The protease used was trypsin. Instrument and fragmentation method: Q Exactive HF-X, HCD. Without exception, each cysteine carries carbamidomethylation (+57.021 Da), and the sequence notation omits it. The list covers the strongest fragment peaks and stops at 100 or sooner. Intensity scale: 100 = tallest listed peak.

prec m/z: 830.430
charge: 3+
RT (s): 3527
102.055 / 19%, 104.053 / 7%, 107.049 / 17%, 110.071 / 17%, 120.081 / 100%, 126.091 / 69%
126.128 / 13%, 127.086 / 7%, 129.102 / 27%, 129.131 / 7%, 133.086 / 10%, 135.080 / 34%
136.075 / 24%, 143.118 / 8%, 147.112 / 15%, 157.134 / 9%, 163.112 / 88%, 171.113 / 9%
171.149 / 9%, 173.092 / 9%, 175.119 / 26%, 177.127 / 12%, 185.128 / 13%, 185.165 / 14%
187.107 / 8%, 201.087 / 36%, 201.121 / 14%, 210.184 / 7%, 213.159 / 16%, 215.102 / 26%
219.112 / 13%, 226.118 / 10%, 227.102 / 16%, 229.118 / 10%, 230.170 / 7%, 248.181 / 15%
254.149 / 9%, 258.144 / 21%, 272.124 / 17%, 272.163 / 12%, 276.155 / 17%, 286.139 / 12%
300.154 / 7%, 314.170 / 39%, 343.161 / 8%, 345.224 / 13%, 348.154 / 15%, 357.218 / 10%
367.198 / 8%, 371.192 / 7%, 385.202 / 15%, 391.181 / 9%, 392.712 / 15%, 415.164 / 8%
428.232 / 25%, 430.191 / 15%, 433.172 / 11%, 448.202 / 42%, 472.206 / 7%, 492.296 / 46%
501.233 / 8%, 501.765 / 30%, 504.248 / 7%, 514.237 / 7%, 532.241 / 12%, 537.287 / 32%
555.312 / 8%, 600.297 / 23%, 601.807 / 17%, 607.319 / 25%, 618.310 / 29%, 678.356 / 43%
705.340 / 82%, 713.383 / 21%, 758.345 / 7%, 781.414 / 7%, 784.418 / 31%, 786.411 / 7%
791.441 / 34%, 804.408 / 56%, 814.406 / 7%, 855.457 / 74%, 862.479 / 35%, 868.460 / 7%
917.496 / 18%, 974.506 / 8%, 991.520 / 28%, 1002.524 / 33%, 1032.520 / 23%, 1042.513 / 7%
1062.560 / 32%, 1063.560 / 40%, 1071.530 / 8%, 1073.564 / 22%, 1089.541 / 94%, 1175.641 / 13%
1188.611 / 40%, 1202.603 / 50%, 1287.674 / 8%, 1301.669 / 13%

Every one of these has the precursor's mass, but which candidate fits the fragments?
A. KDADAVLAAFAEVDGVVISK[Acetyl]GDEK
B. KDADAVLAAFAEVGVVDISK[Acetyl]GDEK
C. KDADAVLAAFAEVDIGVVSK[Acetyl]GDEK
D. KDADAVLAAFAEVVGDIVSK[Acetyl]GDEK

Answer D: KDADAVLAAFAEVVGDIVSK[Acetyl]GDEK. Totals of matched b and y ions: 24 for A, 24 for B, 24 for C and 27 for D.

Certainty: very strong, 99%
Fragment matches: 120.081 (immonium F), 1089.541 (y10), 705.340 (y6), 855.457 (b9), 126.091 (immonium K(ac)-NH3), 804.408 (y7), 1202.603 (b12), 448.202 (y4), 1188.611 (y11), 201.087 (int AE), 1002.524 (b10), 537.287 (b11++), 784.418 (b8), 501.765 (b10++), 618.310 (y5), 129.102 (y1-H2O), 428.232 (b9++), 1032.520 (y9), 600.297 (b6), 1073.564 (b11), 258.144 (y2-H2O), 713.383 (b7), 102.055 (immonium E), 917.496 (y8), 272.124 (int VGD), 276.155 (y2), 601.807 (b12++), 227.102 (b2-NH3), 213.159 (int VL), 430.191 (b4), 147.112 (y1), 348.154 (int FAE), 392.712 (b8++), 185.165 (int VL-CO), 201.121 (int EV-CO), 219.112 (int AF), 185.128 (int LA), 1301.669 (b13), 286.139 (int DAV), 226.118 (b2-H2O), 229.118 (int EV), 157.134 (int LA-CO), 391.181 (y3), 171.113 (int AV), 173.092 (int AE-CO), 143.118 (immonium K(ac)), 187.107 (int VS), 501.233 (b5), 1071.530 (y10-H2O), 343.161 (int K[Acetyl]GD), 1287.674 (y12), 472.206 (int K[Acetyl]GDE), 300.154 (int AEV), 371.192 (int VVGD)